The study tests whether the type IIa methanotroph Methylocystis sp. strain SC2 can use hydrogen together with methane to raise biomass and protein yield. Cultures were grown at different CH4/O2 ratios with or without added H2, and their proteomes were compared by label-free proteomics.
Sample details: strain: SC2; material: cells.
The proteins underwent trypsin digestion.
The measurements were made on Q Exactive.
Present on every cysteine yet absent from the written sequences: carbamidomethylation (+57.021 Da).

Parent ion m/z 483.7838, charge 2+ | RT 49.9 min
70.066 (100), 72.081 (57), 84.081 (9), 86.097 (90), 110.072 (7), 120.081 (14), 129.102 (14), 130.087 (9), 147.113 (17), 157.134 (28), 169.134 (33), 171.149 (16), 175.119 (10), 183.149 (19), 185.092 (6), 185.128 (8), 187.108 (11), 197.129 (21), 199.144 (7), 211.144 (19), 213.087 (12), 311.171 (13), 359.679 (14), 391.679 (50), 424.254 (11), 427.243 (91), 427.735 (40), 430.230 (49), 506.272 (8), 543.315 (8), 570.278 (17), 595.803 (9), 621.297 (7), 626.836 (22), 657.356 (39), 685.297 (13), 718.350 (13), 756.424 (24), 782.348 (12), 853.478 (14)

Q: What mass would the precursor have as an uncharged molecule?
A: The m/z less the proton mass (1.00728), all multiplied by 2, is 965.553 Da.

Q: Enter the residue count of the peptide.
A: Number of residues: 9.

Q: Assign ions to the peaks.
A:
mz,ion
147.11,y1 +K
430.23,y4 +PAD
543.32,y5 +I
657.36,y6 +N
756.42,y7 +V
853.48,y8 +P
427.24,y8^2+
211.14,b2 +LP
424.25,b4 +VN
129.10,y1-18
130.09,y1-17
183.15,a2
169.13,PV-28 internal
197.13,PV internal
311.17,PVN internal
70.07,imm. P
72.08,imm. V
84.08,imm. K-17
86.10,imm. L/I

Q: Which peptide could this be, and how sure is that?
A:
1. LPVNIPADK - 99%